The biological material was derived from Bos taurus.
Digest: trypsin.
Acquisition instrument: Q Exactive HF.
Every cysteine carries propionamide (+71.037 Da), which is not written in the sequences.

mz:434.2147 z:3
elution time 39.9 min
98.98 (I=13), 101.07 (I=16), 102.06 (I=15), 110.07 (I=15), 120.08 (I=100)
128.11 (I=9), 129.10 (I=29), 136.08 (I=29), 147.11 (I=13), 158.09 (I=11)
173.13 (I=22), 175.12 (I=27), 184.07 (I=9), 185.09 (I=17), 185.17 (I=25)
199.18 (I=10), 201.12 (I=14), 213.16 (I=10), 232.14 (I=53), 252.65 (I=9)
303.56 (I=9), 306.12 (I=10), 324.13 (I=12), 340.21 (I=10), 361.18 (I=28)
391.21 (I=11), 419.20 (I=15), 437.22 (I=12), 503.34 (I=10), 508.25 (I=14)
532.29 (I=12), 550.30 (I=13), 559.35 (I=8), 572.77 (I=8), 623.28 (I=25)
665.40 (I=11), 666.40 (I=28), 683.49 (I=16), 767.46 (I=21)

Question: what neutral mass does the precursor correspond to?
The m/z less the proton mass (1.00728), all multiplied by 3, is 1299.622 Da.

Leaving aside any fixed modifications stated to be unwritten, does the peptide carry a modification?
No, none to report.

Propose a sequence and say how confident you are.
  EGHILQDFEGR 99%

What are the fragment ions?
mz,ion
175.12,y1
232.14,y2
361.18,y3
508.25,y4
623.28,y5
324.13,b3
437.22,b4
550.30,b5
158.09,y1-NH3
306.12,b3-H2O
419.20,b4-H2O
532.29,b5-H2O
102.06,a1
101.07,Imm-Q
110.07,Imm-H
120.08,Imm-F

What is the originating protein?
Transforming growth factor-beta receptor-associated protein 1 (TGFBRAP1, A7MB11), residues 286 to 296.

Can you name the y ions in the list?
y1, y2, y3, y4 and y5.

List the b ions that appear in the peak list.
b3, b4 and b5.